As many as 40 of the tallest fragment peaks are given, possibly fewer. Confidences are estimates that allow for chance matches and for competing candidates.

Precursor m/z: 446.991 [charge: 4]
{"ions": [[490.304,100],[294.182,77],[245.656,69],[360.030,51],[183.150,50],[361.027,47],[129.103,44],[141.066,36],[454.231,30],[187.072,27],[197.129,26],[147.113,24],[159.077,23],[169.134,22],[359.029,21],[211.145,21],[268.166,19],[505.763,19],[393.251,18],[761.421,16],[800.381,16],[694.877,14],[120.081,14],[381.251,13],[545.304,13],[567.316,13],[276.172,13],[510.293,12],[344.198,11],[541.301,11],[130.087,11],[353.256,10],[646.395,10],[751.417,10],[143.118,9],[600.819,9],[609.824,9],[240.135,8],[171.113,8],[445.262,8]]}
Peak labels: 147.113 = y1 | 294.182 = y2 | 393.251 = y3 | 197.129 = y3 2+ | 490.304 = y4 | 245.656 = y4 2+ | 646.395 = y6 | 761.421 = y7 | 445.262 = y8 2+ | 545.304 = y10 2+ | 609.824 = y11 2+ | 694.877 = y13 2+ | 751.417 = y14 2+ | 187.072 = b2 | 454.231 = b5 | 567.316 = b6 | 129.103 = y1-H2O | 130.087 = y1-NH3 | 276.172 = y2-H2O | 600.819 = y11-H2O 2+ | 159.077 = a2 | 143.118 = internal LG-CO | 171.113 = internal LG | 183.150 = internal PL-CO | 211.145 = internal PL | 268.166 = internal PLG | 344.198 = internal PVF | 381.251 = internal PLGL | 510.293 = internal PLGLE | 120.081 = imm(F)
Best candidate: ADPLGLEAEKDGVPVFK - 0.99
Modifications: none | Elemental formula: C81H129N19O26 | Theoretical neutral mass: 1783.9356 Da | Explained intensity: 75% | Backbone bonds with an ion: 13 of 16 | Organism: Homo sapiens

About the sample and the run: The sample originates from Homo sapiens. Enzyme: trypsin. Fragmentation was done with HCD.